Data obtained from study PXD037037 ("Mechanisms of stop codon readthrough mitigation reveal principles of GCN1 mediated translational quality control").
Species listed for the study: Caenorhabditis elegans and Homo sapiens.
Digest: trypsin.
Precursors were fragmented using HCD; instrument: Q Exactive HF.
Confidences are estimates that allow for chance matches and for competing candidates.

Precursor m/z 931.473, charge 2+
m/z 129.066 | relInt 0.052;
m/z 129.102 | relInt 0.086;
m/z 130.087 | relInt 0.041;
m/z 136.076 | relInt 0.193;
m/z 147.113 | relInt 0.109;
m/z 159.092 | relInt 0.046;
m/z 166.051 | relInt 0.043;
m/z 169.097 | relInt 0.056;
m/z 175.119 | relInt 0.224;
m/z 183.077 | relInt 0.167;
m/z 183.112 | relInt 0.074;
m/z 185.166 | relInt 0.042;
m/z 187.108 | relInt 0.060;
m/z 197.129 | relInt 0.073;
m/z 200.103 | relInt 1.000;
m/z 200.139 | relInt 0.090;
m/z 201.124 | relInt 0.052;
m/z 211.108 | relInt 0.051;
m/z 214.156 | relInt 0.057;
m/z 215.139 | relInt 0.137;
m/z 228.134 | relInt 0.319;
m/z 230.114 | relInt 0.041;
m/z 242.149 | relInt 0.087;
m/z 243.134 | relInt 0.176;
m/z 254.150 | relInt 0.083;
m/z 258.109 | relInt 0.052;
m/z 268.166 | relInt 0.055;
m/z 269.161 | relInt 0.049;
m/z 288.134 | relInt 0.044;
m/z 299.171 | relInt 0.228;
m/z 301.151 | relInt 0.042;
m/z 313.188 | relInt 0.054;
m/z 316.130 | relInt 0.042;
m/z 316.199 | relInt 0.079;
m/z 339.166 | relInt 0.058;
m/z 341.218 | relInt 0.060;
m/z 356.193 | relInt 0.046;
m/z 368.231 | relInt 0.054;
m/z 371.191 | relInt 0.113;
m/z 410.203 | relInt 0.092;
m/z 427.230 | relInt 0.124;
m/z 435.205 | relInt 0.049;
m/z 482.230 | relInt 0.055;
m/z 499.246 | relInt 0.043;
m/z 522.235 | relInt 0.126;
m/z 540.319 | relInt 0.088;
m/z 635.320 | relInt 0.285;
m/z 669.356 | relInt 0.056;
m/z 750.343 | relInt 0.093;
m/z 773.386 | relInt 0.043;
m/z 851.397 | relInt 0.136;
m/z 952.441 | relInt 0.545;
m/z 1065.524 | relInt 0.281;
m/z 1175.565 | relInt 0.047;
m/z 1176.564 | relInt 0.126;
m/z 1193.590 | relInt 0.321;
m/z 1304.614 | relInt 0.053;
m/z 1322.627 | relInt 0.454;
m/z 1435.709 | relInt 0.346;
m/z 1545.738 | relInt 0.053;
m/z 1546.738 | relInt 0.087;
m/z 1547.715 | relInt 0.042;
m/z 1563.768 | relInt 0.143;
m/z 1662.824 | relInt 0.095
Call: AQVQLEQITTDLSMER (99%)
Formula: C77H132N22O29S
Share of listed intensity explained: 81%
Bond coverage: 13 of 15
Protein match: Myosin-11 (nmy-1, Q20641)
Protein's organism: Caenorhabditis elegans
Neutral mass: 1860.931 Da
Stretches of unproven order: A1-Q2, M14-E15
Matched peaks: y1 = 175.119, y3 = 435.205, y4 = 522.235, y5 = 635.320, y6 = 750.343, y7 = 851.397, y8 = 952.441, y9 = 1065.524, y10 = 1193.590, y11 = 1322.627, y12 = 1435.709, y13 = 1563.768, y14 = 1662.824, b2 = 200.103, b3 = 299.171, b4 = 427.230, b5 = 540.319, b6 = 669.356, y10-H2O = 1175.565, y10-NH3 = 1176.564, y11-H2O = 1304.614, y13-NH3 = 1546.738, y13-H2O 2+ = 773.386, b2-NH3 = 183.077, b4-NH3 = 410.203, internal LS-H2O = 183.112, internal IT-H2O = 197.129, internal QV-CO = 200.139, internal LS = 201.124, internal QL-CO = 214.156, internal IT = 215.139, internal QV = 228.134, internal EQ-CO = 230.114, internal QL = 242.149, internal LE = 243.134, internal EQ = 258.109, internal VQL = 341.218, internal QVQ = 356.193, internal QLE = 371.191